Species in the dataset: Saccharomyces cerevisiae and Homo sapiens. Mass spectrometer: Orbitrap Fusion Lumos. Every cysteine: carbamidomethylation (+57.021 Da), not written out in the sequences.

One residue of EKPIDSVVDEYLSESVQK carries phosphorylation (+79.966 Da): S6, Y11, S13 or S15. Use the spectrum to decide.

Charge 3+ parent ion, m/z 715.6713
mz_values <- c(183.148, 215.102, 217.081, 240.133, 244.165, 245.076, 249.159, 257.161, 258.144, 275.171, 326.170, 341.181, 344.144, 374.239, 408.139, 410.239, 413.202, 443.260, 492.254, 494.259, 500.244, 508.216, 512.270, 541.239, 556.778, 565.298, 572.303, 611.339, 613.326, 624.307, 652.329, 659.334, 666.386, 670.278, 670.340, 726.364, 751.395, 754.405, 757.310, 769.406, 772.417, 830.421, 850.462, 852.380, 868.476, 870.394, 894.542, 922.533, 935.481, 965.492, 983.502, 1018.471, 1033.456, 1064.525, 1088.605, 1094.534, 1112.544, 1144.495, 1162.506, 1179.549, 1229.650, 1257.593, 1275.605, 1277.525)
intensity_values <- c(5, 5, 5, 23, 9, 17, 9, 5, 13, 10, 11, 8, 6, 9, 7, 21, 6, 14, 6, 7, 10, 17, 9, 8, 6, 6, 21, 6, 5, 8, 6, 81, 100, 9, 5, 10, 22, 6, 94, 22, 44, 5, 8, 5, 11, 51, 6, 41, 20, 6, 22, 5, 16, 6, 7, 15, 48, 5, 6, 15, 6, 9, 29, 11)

Result: site S15, EKPIDSVVDEYLSES(+79.97)VQK. Supporting ion data: y4 at 541.239 and y5 at 670.278. Fit: S15, not S13. S15 accounts for y6 at 757.310, y7 at 870.394 and b11 at 1275.605, which Y11 cannot do. Compatible with y6 at 757.310, y7 at 870.394 and b10 at 1112.544: S15. Not compatible: S6.

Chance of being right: 0.99
Fragment annotation: y2 = 275.171, y3 = 374.239, y4 = 541.239, y5 = 670.278, y6 = 757.310, y7 = 870.394, y8 = 1033.456, y9 = 1162.506, y10 = 1277.525, b2 = 258.144, b6 = 670.340, b7 = 769.406, b8 = 868.476, b9 = 983.502, b9^2 = 492.254, b10 = 1112.544, b10^2 = 556.778, b11 = 1275.605, y2-18 = 257.161, y4-98 = 443.260, y5-98 = 572.303, y6-98 = 659.334, y7-98 = 772.417, y7-18 = 852.380, y8-98 = 935.481, y9-98 = 1064.525, y9-18 = 1144.495, y10-98 = 1179.549, b2-18 = 240.133, b5-18 = 565.298, b6-18 = 652.329, b7-18 = 751.395, b8-18 = 850.462, b9-18 = 965.492, b10-18 = 1094.534, b11-18 = 1257.593, internal VD = 215.102, internal SE = 217.081, internal DE = 245.076, internal PID = 326.170, internal VDE = 344.144, internal DEY = 408.139, internal PIDS = 413.202, internal PIDSV = 512.270, internal PIDSVV = 611.339